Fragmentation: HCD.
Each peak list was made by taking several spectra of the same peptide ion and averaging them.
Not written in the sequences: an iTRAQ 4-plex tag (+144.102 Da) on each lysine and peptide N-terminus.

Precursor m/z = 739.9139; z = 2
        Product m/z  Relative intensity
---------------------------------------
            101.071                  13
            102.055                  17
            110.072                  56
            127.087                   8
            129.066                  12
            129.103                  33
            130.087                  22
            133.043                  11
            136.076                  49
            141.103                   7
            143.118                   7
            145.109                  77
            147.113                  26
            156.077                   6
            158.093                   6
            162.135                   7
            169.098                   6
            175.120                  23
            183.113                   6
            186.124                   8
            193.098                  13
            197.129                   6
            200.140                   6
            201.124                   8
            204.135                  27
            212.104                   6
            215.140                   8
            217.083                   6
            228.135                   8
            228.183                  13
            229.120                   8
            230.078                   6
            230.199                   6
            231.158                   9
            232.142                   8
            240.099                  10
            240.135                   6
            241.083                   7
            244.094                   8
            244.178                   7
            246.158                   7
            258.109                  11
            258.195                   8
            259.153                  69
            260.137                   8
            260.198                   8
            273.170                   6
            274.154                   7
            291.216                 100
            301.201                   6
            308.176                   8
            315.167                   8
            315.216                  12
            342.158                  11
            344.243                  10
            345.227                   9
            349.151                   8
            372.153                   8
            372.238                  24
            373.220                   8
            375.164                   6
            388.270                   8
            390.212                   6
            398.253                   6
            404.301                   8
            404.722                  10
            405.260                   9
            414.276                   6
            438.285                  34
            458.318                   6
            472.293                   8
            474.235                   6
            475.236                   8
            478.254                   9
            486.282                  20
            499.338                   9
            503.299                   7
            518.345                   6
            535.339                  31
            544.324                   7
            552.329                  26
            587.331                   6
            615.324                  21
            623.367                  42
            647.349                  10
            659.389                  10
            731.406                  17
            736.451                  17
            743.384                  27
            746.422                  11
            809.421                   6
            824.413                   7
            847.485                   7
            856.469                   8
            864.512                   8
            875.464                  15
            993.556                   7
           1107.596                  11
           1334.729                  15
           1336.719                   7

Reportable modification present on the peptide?
No, there is none to report.

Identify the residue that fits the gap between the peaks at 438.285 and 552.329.
gap=114.044; residue=asparagine (N); residue mass=114.043

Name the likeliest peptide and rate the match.
NINEQIANFK, firm

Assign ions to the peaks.
y1 +K	291.216
y2 +F	438.285
y3 +N	552.329
y4 +A	623.367
y5 +I	736.451
y6 +Q	864.512
y7 +E	993.556
y8 +N	1107.596
b1 +N	259.153
b2 +I	372.238
b3 +N	486.282
b4 +E	615.324
b5 +Q	743.384
b6 +I	856.469
y6-NH3	847.485
a1	231.158
a2	344.243
a4	587.331
precursor-NH3^2+	731.406
NEQ internal	372.153
immonium Q	101.071
immonium E	102.055
tag ion	145.109

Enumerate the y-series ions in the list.
y1, y2, y3, y4, y5, y6, y7 and y8.

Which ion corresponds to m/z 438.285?
That's y2 at m/z 438.285, in other words the last 2 residues (FK), charge 1+.